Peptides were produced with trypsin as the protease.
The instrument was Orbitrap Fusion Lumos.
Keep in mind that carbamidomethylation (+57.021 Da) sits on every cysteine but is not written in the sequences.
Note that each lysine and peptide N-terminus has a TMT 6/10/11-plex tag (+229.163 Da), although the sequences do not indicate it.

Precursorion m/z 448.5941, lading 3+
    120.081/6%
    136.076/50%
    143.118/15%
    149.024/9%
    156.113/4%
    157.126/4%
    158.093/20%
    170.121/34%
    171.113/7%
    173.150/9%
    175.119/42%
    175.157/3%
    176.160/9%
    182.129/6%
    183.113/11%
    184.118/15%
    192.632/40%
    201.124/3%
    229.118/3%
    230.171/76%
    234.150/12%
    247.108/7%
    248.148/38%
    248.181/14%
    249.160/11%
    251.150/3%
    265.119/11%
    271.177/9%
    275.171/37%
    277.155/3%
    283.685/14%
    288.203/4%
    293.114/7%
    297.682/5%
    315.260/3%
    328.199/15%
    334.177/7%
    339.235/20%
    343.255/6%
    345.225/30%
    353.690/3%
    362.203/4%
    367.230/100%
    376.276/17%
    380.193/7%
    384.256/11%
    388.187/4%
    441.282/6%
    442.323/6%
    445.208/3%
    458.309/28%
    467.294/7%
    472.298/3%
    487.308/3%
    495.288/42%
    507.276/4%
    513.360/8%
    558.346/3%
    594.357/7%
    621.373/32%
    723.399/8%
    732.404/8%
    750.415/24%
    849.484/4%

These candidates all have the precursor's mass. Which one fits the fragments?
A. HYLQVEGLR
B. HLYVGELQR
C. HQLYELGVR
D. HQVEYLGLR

D fits best. Match counts for b and y ions: 5 for A, 3 for B, 7 for C and 15 for D.

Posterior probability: 0.99
Explained peaks:
- 175.12: y(1)
- 288.20: y(2)
- 345.23: y(3)
- 458.31: y(4)
- 621.37: y(5)
- 750.42: y(6)
- 849.48: y(7)
- 367.23: b(1)
- 184.12: b(1)(2+)
- 495.29: b(2)
- 248.15: b(2)(2+)
- 594.36: b(3)
- 297.68: b(3)(2+)
- 723.40: b(4)
- 362.20: b(4)(2+)
- 158.09: y(1)-17
- 271.18: y(2)-17
- 328.20: y(3)-17
- 441.28: y(4)-17
- 732.40: y(6)-18
- 353.69: b(4)-17(2+)
- 339.24: a(1)
- 467.29: a(2)
- 143.12: internal-LG-28
- 171.11: internal-LG
- 201.12: internal-VE-28
- 229.12: internal-VE
- 249.16: internal-YL-28
- 265.12: internal-EY-28
- 277.16: internal-YL
- 293.11: internal-EY
- 334.18: internal-YLG
- 136.08: imm Y
- 230.17: cleaved tag